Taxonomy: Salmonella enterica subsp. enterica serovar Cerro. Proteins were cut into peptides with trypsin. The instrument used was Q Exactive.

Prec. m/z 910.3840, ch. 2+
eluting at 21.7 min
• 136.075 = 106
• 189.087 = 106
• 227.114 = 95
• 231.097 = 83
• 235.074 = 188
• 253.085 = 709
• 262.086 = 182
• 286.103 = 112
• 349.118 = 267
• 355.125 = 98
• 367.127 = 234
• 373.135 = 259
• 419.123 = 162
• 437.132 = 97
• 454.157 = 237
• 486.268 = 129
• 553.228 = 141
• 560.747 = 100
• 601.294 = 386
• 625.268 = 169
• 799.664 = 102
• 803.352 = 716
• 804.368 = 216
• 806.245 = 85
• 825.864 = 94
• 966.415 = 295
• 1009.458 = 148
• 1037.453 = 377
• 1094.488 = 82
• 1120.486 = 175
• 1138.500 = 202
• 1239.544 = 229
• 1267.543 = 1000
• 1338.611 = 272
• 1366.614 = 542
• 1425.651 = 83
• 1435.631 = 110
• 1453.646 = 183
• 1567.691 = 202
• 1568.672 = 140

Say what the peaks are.
| m/z | ion |
|---|---|
| 253.085 | y(2) +M(+15.99)S |
| 367.127 | y(3) +N |
| 454.157 | y(4) +S |
| 553.228 | y(5) +V |
| 486.268 | b(4) |
| 601.294 | b(5) +D |
| 803.352 | b(7) +SD |
| 966.415 | b(8) +Y |
| 1037.453 | b(9) +A |
| 1138.500 | b(10) +T |
| 1267.543 | b(11) +E |
| 1366.614 | b(12) +V |
| 1453.646 | b(13) +S |
| 1567.691 | b(14) +N |
| 189.087 | y(2)-CH4SO |
| 235.074 | y(2)-H2O |
| 349.118 | y(3)-H2O |
| 437.132 | y(4)-NH3 |
| 227.114 | b(2)-NH3 |
| 1120.486 | b(10)-H2O |
| 560.747 | b(10)-H2O(2+) |
| 625.268 | b(11)-H2O(2+) |
| 1435.631 | b(13)-H2O |
| 1009.458 | a(9) |
| 1239.544 | a(11) |
| 1338.611 | a(12) |
| 1425.651 | a(13) |
| 231.097 | int TE |
| 262.086 | int NM(+15.99) |
| 136.075 | imm Y |

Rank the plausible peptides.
{"SRIEDSDYATEVSNM(+15.99)S": "99%"}

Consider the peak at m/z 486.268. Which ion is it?
The peak at m/z 486.268 belongs to b(4), i.e. the first 4 residues (SRIE), charge 1+.

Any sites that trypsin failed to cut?
1 left uncut: after R2.

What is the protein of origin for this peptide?
Flagellin (fliC, P06179, Salmonella typhimurium), residues 452 to 467 (shared; other genes: 8).